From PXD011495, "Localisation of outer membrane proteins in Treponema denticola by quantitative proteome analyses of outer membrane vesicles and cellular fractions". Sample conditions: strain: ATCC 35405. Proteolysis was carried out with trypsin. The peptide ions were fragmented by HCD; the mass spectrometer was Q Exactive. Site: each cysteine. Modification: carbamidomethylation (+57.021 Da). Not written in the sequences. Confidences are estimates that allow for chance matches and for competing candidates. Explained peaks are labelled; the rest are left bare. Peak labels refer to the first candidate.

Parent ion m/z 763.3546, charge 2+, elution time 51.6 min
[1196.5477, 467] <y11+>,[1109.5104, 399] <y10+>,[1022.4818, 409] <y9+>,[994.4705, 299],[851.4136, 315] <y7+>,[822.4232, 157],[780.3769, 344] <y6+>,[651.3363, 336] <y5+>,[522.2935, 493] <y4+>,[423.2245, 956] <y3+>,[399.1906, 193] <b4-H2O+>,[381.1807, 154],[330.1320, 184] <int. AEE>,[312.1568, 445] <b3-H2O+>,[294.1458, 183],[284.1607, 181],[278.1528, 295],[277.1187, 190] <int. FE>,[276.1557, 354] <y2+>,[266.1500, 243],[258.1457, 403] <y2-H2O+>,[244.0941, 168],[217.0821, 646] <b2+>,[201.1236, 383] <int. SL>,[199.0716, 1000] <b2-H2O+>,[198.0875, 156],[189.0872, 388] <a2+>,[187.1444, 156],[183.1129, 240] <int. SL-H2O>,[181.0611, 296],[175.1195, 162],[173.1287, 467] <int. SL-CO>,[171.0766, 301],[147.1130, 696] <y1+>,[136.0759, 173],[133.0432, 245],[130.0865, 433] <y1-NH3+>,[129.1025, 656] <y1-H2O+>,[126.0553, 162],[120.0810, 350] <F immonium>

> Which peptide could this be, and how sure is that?
ESLSSGNAEEVFEK
Estimated confidence: 99%

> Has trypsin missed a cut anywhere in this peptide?
No site was missed.

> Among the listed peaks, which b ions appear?
b2.

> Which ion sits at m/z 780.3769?
The ion observed at m/z 780.3769 is y6+. It represents the last 6 residues (EEVFEK), charge 1+.